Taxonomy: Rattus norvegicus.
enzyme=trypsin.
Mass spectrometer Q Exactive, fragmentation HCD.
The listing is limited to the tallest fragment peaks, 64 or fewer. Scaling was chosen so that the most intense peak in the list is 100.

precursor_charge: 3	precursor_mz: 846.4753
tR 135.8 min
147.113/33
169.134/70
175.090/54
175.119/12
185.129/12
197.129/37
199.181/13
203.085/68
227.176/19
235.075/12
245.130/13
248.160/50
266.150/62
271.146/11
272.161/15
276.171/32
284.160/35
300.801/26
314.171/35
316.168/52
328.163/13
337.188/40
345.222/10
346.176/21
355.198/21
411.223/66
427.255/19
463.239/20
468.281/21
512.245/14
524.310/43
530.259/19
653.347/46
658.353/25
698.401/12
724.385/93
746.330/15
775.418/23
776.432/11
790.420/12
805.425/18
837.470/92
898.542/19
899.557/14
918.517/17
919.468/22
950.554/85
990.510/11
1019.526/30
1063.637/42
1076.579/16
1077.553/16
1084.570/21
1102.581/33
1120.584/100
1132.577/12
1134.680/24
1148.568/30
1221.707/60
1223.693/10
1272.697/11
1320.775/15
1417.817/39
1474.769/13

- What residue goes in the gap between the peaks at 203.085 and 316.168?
  Delta = 113.083; match: leucine or isoleucine (L/I) (residue mass 113.084).

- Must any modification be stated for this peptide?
  No modifications to list.

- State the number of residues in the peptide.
  The peptide is 23 residues long.

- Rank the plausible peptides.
  AMIFKPSPFTPVSALLLAEIYTK
Estimated probability: 0.99

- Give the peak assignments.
  147.11	y1
169.13	PV-CO internal
175.09	a2
185.13	AL internal
197.13	PV internal
199.18	LL-CO internal
203.09	b2
227.18	LL internal
245.13	MI internal
248.16	y2
266.15	PVS-H2O internal
272.16	SAL internal
276.17	FK internal
284.16	PVS internal
314.17	LAE internal
316.17	b3
328.16	PFT-H2O internal
346.18	PFT internal
355.20	PVSA internal
411.22	y3
427.26	LLAE internal
463.24	b4
468.28	PVSAL internal
524.31	y4
530.26	PSPFT internal
653.35	y5
724.39	y6
775.42	b7
837.47	y7
950.55	y8
1063.64	y9
1102.58	b10-H2O
1120.58	b10
1134.68	y10
1221.71	y11
1320.78	y12
1417.82	y13
1474.77	b14

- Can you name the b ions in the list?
  b2, b3, b4, b7, b10 and b14.

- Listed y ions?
  y1, y2, y3, y4, y5, y6, y7, y8, y9, y10, y11, y12 and y13.

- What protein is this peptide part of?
  4-trimethylaminobutyraldehyde dehydrogenase (Aldh9a1, Q9JLJ3), residues 176 to 198.

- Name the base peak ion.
  The annotation at m/z 1120.584 is b10, which stands for the first 10 residues (AMIFKPSPFT), charge 1+.